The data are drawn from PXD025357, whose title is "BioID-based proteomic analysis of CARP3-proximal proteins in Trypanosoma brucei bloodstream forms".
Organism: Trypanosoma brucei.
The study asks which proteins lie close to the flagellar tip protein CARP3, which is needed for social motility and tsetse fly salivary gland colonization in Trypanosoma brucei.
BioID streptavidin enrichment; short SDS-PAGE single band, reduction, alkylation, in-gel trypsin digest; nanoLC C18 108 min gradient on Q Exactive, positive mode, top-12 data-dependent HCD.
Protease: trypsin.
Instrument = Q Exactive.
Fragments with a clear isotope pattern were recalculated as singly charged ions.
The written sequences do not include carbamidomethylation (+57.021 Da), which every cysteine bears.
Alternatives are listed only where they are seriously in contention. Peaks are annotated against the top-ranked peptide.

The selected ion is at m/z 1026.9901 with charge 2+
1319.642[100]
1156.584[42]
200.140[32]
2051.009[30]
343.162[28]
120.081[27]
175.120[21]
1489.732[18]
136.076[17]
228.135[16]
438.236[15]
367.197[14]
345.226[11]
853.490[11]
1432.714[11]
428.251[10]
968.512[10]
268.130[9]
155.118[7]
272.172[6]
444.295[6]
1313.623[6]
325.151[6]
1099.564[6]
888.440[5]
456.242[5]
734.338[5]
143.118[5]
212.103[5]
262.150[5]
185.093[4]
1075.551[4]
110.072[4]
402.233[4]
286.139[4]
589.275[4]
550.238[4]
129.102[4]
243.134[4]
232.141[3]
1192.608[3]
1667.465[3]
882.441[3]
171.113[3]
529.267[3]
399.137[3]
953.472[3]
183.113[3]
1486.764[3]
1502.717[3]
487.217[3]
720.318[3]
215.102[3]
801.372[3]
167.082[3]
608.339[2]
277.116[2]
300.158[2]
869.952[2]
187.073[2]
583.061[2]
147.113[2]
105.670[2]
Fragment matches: immonium F at 120.081; immonium Y at 136.076; internal GI-CO at 143.118; internal PS-H2O at 167.082; internal GI at 171.113; y1 at 175.120; internal PS at 185.093; y2 at 232.141; internal PST-H2O at 268.130; internal PST at 286.139; internal PSTG at 343.162; y3 at 345.226; y4 at 444.295; b7 at 734.338; y7 at 853.490; y8 at 968.512; y9 at 1099.564; y10 at 1156.584; y11 at 1319.642; y12 at 1432.714
First choice: YDPSTGIYGMDFYVVLGR (confidence 99%)
Modifications: none; Formula: C95H137N21O28S; Bond coverage: 10 of 17; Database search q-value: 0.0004; Protein match: Large ribosomal subunit protein uL5 (Tb09.160.5580, Q38EI9); Residues: 123-140; Protein's organism: Trypanosoma brucei; Stretches of unproven order: Y1-G6, F12-V14